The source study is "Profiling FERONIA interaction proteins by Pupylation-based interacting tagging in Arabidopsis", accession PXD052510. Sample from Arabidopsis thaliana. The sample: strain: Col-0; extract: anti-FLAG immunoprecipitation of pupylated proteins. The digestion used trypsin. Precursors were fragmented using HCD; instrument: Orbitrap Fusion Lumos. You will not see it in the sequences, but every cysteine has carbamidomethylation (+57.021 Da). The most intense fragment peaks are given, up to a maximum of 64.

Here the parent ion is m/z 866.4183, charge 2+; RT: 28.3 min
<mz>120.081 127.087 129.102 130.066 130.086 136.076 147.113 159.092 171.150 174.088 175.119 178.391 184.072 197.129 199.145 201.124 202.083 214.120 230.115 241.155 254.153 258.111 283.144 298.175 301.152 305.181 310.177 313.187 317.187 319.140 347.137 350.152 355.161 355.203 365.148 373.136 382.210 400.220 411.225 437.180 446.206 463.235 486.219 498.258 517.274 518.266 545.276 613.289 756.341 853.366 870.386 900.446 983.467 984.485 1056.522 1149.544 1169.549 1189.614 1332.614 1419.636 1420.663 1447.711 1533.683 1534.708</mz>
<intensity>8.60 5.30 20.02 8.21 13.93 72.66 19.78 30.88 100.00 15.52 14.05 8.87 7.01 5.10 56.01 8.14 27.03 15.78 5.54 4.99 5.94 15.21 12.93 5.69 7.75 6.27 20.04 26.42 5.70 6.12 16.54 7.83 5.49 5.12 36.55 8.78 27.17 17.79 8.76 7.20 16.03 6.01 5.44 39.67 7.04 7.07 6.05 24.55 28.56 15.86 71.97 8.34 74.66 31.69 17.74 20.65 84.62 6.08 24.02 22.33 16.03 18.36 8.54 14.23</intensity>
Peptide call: VVNSYWLNE(+14.02)DSTYK
Reliability: 90%
Modified residues: methylation on E9; Elemental formula: C79H114N18O26; Calculated mass: 1730.8152 Da; Precursor mass error: +4.0 ppm; Cleavages seen: 12 of 13; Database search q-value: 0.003; Residues the ladder does not order: none
Annotated peaks: 171.150 = a(2), 1169.549 = y(9), 983.467 = y(8), 136.076 = Y immonium, 870.386 = y(7), 199.145 = b(2), 498.258 = y(4), 365.148 = internal NSY, 159.092 = W immonium, 756.341 = y(6), 382.210 = b(4)-H2O, 202.083 = internal NS, 313.187 = b(3), 613.289 = y(5), 1332.614 = y(10), 1419.636 = y(11), 310.177 = y(2), 129.102 = y(1)-H2O, 147.113 = y(1), 400.220 = b(4), 347.137 = internal NSY-H2O, 853.366 = y(7)-NH3, 214.120 = internal VN, 174.088 = internal NS-CO, 258.111 = internal NE(+14.02), 130.086 = y(1)-NH3, 373.136 = internal NE(+14.02)D, 411.225 = y(3), 1533.683 = y(12), 350.152 = internal YW, 301.152 = internal VNS, 437.180 = internal SYW, 184.072 = internal NS-H2O, 545.276 = b(5)-H2O, 463.235 = internal YWL, 230.115 = internal NE(+14.02)-CO, 486.219 = internal LNE(+14.02)D